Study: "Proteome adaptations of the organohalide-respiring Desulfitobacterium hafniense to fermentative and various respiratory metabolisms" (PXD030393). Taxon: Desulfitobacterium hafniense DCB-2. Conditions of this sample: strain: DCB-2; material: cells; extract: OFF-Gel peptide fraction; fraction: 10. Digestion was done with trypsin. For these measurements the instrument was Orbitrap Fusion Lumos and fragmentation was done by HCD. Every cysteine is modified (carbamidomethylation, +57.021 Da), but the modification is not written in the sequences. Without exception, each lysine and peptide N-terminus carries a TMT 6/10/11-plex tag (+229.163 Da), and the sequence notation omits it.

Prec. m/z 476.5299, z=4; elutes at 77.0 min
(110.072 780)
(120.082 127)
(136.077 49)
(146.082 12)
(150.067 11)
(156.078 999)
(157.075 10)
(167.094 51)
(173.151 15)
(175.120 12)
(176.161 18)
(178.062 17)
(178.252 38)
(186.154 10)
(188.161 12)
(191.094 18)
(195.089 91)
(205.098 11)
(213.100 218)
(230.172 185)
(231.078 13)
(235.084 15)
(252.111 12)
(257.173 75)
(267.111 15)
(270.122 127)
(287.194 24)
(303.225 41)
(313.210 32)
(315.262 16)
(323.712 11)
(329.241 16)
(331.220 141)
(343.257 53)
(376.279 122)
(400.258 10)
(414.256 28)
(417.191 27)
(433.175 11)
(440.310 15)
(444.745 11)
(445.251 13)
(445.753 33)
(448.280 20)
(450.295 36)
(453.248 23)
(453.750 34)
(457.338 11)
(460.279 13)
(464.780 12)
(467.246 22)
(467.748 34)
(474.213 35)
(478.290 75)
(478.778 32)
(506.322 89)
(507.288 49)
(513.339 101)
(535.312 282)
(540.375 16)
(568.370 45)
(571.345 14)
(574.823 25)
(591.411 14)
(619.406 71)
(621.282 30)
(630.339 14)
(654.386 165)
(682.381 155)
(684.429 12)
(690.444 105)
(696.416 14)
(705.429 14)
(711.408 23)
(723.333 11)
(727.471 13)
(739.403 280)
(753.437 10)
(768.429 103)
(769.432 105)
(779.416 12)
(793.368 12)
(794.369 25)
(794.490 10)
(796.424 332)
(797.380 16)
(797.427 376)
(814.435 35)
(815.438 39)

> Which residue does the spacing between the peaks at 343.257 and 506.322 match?
The step is 163.065; tyrosine (Y) has residue mass 163.063 and matches it.

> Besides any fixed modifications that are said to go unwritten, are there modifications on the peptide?
None.

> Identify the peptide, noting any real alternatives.
IYLAHEGYTIHK
P(correct): 99%

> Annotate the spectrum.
[(110.072, "immonium H"), (136.077, "immonium Y"), (230.172, "whole tag"), (257.173, "y2²⁺"), (315.262, "a1"), (343.257, "b1"), (376.279, "y1"), (414.256, "b5²⁺"), (478.778, "b6²⁺"), (506.322, "b2"), (507.288, "b7²⁺"), (513.339, "y2"), (591.411, "a3"), (619.406, "b3"), (630.339, "b9-H2O²⁺"), (690.444, "b4"), (727.471, "y4")]

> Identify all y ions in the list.
y1, y2 and y4.

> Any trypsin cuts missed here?
No site was missed.

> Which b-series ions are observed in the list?
b1, b2, b3, b4, b5, b6 and b7.